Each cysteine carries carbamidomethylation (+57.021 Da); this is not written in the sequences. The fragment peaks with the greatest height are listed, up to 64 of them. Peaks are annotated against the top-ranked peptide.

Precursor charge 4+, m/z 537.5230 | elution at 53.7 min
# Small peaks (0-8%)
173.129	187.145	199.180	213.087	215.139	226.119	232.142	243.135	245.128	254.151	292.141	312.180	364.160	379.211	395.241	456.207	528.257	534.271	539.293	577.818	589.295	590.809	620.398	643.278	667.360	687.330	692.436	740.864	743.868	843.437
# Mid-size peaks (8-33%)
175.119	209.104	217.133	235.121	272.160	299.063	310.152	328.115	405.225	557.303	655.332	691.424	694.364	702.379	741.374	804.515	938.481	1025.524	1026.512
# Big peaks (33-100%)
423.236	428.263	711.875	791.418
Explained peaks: 175.119 y1, 232.142 y2, 428.263 y4, 557.303 y5, 694.364 y6, 791.418 y7, 938.481 y8, 1025.524 y9, 740.864 y13++, 209.104 b2, 310.152 b3, 423.236 b4, 667.360 b6, 539.293 y5-H2O, 292.141 b3-H2O, 405.225 b4-H2O, 395.241 a4, 187.145 int(TL-CO), 213.087 int(PD), 215.139 int(TL), 217.133 int(PF-CO), 235.121 int(PH), 245.128 int(PF), 254.151 int(PVG), 328.115 int(PDD), 364.160 int(PHE), 456.207 int(PDDK)
Top candidate: HATLPFPDDKSFPHEPVGR
Confidence: secure
Molecular formula: C98H143N27O28; Precursor mass error: +1.5 ppm; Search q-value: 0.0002; Order not fixed by the main ion series: H1-A2, P5-F6, P7-K10, P16-V17

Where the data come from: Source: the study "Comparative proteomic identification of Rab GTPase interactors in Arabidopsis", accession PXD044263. This sample is of Arabidopsis thaliana origin. The sample: strain: Col-0; material: roots; treatment: naphthyl acetic acid; dose: 5 µM; time: 3 days after treatment (17 days growth); medium: 0.3x Murashige and Skoog, 1% sucrose, liquid; extract: anti-GFP co-immunoprecipitation of crosslinked microsomes. Cleavage enzyme: trypsin. Mass spectrometer: Q Exactive.